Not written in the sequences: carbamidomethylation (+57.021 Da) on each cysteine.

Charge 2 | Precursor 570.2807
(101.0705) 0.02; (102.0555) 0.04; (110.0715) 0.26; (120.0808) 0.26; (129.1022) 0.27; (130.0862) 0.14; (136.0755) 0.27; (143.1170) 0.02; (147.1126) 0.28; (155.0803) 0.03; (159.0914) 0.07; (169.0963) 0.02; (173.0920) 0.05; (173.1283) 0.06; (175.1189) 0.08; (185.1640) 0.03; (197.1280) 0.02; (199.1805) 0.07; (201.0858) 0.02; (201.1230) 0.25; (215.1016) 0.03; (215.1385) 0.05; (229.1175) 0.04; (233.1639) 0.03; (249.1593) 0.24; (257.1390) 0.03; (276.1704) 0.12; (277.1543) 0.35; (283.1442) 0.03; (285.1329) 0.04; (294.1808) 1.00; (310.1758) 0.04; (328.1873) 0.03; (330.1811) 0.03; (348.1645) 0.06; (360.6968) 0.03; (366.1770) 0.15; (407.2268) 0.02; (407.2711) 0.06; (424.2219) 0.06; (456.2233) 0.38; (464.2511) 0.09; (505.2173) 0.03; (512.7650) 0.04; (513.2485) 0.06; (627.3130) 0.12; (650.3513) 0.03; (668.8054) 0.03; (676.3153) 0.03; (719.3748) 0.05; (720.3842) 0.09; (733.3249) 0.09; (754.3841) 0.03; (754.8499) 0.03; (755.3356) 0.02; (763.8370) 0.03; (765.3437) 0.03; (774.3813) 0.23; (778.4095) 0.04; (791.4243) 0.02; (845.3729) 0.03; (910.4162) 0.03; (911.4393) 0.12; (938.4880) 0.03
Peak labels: 147.1126 (y1), 310.1758 (y2), 407.2268 (y3), 464.2511 (y4), 627.3130 (y5), 774.3813 (y6), 911.4393 (y7), 456.2233 (y7++), 512.7650 (y8++), 229.1175 (b2), 366.1770 (b3), 513.2485 (b4), 733.3249 (b6), 129.1022 (y1-H2O), 130.0862 (y1-NH3), 348.1645 (b3-H2O), 201.1230 (a2), 155.0803 (int GP), 257.1390 (int HF-CO), 285.1329 (int HF), 505.2173 (int HFYG), 110.0715 (imm. H), 120.0808 (imm. F), 136.0755 (imm. Y)
Ranked matches:
1. DIHFYGPYK - firm, 99%
Modifications: none | Elemental formula: C56H74N12O14 | Error: +1.8 ppm | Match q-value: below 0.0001 | Taxon: Marchantia polymorpha | Residues whose order the peaks leave open: none

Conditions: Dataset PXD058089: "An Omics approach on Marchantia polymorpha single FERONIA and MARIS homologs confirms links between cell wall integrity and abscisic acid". Taxon: Marchantia polymorpha. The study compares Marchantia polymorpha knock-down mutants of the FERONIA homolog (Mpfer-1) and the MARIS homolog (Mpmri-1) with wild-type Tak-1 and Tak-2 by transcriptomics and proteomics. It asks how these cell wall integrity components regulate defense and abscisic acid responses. Digestion was done with trypsin. Fragmentation by HCD; spectra measured on Q Exactive Plus.